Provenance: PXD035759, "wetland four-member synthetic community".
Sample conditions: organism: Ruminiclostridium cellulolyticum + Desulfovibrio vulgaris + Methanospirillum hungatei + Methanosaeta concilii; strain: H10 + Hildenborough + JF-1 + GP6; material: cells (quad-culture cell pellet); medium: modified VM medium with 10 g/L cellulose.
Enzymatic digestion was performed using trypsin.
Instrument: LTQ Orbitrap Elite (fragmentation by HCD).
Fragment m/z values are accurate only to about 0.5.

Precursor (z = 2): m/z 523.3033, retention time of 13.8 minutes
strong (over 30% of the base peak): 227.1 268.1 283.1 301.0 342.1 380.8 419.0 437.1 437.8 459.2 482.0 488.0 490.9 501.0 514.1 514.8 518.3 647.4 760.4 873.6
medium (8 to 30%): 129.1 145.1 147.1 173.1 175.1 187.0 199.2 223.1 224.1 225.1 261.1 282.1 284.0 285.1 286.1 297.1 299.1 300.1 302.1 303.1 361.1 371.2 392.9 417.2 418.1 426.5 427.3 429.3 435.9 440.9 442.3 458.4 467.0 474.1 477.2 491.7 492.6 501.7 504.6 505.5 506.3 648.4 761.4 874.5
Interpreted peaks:
175.1,y1 +R
417.2,y3 +NK
518.3,y4 +T
647.4,y5 +E
760.4,y6 +L
380.8,y6²⁺
873.6,y7 +L
488.0,y8²⁺ +T
173.1,b2 +AT
268.1,b3-H2O
145.1,a2
514.1,precursor-H2O²⁺
648.4,y5 isotope
761.4,y6 isotope
874.5,y7 isotope
Best match: ATLLETNKR (99%)
Theoretical neutral mass: 1044.5928 Da
Mass error: -0.7 ppm
Explained intensity: 35%
Backbone bonds with an ion: 7 of 8
Protein's organism: Ruminiclostridium cellulolyticum
Precursor neutral mass: 1044.592 Da
Residues the ladder does not order: N7-K8